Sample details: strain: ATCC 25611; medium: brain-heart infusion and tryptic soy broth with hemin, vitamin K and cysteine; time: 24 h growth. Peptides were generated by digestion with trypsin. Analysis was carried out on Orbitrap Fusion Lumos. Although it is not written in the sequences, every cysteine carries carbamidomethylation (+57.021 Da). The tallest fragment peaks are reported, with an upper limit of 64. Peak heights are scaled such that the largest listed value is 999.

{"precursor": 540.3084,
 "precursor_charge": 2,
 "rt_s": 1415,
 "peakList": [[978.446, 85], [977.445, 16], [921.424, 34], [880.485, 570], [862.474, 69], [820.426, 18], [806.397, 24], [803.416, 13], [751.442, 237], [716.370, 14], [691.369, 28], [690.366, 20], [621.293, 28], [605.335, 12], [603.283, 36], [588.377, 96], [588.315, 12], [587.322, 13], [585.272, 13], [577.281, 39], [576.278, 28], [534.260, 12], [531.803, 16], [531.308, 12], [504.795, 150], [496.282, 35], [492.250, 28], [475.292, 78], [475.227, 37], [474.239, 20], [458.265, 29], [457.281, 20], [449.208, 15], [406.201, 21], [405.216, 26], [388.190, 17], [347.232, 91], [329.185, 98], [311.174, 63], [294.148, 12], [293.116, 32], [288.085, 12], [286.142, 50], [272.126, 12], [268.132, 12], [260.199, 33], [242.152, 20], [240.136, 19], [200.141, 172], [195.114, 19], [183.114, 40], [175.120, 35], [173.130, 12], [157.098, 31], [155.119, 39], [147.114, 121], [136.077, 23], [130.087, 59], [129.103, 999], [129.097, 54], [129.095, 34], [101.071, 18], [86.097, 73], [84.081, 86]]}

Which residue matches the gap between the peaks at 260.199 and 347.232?
The residue mass of serine (S) is 87.032, which matches the gap of 87.033.

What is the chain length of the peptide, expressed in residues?
The peptide is 9 residues long.

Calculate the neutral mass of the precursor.
Applying (m/z − 1.00728) × 2 yields 1078.602 Da.

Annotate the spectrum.
* 84.081 = immonium K-NH3
* 86.097 = immonium L/I
* 101.071 = immonium Q
* 129.103 = y1-H2O
* 130.087 = y1-NH3
* 136.077 = immonium Y
* 147.114 = y1
* 183.114 = b2-NH3
* 200.141 = b2
* 242.152 = int(LQ)
* 260.199 = y2
* 293.116 = int(EY)
* 311.174 = b3-H2O
* 329.185 = b3
* 347.232 = y3
* 388.190 = int(EYL-H2O)
* 405.216 = int(YLQ)
* 406.201 = int(EYL)
* 457.281 = y4-H2O
* 458.265 = y4-NH3
* 474.239 = b4-H2O
* 475.227 = b4-NH3
* 475.292 = y4
* 492.250 = b4
* 496.282 = y8-NH3²⁺
* 504.795 = y8²⁺
* 531.308 = prec-H2O²⁺
* 531.803 = prec-NH3²⁺
* 534.260 = int(EYLQ)
* 587.322 = b5-H2O
* 588.377 = y5
* 605.335 = b5
* 716.370 = b6-NH3
* 751.442 = y6
* 820.426 = b7
* 862.474 = y7-H2O
* 880.485 = y7

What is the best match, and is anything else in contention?
AKEYLQSIK
Match probability: 99%
Other contenders: none in contention

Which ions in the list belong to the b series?
b2, b3, b4, b5 and b7.